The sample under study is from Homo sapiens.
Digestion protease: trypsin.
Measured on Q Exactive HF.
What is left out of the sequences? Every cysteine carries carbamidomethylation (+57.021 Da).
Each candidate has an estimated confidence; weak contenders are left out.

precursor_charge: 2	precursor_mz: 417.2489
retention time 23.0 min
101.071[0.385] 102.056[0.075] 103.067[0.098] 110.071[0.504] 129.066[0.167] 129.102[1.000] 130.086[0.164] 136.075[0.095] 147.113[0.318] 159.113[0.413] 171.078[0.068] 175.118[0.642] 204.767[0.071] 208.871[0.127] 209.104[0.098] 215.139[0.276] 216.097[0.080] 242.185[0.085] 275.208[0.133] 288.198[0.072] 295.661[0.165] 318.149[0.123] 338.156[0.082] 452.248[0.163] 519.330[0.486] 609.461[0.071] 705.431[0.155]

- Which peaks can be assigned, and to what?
  147.11 -> y1; 275.21 -> y2; 519.33 -> y4; 705.43 -> y6; 129.07 -> b2; 216.10 -> b3; 129.10 -> y1-H2O; 130.09 -> y1-NH3; 101.07 -> a2; 318.15 -> SVM internal

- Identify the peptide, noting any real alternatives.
  GASVMIKK (99%)

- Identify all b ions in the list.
  b2 and b3.